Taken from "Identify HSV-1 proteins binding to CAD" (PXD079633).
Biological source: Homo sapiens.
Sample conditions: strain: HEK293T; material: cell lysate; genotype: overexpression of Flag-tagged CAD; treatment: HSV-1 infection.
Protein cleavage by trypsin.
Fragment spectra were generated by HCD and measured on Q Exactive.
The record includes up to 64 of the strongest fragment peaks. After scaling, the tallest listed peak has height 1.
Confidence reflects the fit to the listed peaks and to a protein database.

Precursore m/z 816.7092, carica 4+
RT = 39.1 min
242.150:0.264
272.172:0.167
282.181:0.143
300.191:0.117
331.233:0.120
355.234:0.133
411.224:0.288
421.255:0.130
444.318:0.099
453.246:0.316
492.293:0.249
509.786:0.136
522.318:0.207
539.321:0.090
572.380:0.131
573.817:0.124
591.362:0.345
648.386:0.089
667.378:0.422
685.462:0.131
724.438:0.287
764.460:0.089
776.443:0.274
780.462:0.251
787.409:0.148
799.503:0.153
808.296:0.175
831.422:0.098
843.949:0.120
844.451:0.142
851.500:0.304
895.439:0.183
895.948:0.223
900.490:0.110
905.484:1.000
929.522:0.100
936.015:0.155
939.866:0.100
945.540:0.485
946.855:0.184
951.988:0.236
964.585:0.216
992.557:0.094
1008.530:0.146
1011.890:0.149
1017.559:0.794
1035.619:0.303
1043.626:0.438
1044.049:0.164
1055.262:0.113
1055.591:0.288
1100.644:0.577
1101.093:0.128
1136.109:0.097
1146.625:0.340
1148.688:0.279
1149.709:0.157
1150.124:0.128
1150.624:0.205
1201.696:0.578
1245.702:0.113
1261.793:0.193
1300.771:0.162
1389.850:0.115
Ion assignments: 1017.56: y28³⁺, 945.54: y26³⁺, 667.38: y6, 851.50: y8, 1035.62: y10, 411.22: y3, 1055.59: y29³⁺+i, 242.15: internal AIG, 780.46: y7, 492.29: internal HQLL, 964.59: y9, 1150.62: b21²⁺+i, 1261.79: y12, 282.18: b3-H2O, 355.23: internal QLL, 1150.12: b21²⁺, 300.19: b3, 1389.85: y13, 1055.26: y29³⁺, 539.32: y4
Top hit: VLSEPNPRPVFGIC(+57.02)LGHQLLALAIGAKTYK at M+1, 85%
PTMs: carbamidomethylation on C14
Monoisotopic mass: 3261.8060 Da
Bond coverage: 13 of 29
Protein: Multifunctional protein CAD (CAD, P27708)
Position in protein: 239-268
Taxon: Homo sapiens
Observed mass: 3262.808 Da (M+1 peak)